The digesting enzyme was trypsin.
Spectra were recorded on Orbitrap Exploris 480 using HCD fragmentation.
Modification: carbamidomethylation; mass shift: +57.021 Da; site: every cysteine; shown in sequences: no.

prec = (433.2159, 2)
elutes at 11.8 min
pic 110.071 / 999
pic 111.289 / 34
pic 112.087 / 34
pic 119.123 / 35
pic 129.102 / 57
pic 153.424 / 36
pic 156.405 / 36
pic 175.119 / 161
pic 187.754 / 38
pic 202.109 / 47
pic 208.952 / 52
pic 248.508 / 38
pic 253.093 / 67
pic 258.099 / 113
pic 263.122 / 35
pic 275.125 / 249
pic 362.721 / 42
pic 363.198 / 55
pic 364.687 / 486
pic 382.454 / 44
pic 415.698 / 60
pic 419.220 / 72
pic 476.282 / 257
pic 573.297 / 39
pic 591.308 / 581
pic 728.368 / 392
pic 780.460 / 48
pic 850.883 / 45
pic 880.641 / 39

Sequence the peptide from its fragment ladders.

The precursor is at m/z 433.2159, its charge is 2+, and its neutral mass is 864.417 Da.

In the y series, reading runs from the C-terminus and begins at water plus a proton (19.018):
y1 175.119: +156.101 = R
y3 363.198: +188.079 = a gap, perhaps G + M, or S + T
y4 476.282: +113.084 = L/I
y5 591.308: +115.026 = D
y6 728.368: +137.060 = H
The last y ion falls 137.06 short of MH+, which corresponds to H

Reading, N- to C-terminus: HHDL{188.079}R (unresolved stretches are given as masses). Leu and Ile weigh the same, so both are written L.

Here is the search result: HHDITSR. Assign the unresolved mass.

188.079 = TS (calculated 188.080)
The peptide's calculated mass is 864.420 Da.

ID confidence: 0.99
Fragment annotation: imm H = 110.07; imm R-NH3 = 112.09; y1 = 175.12; HD internal = 253.09; b2 = 275.13; y3 = 363.20; y6^2+ = 364.69; y4 = 476.28; y5-H2O = 573.30; y5 = 591.31; y6 = 728.37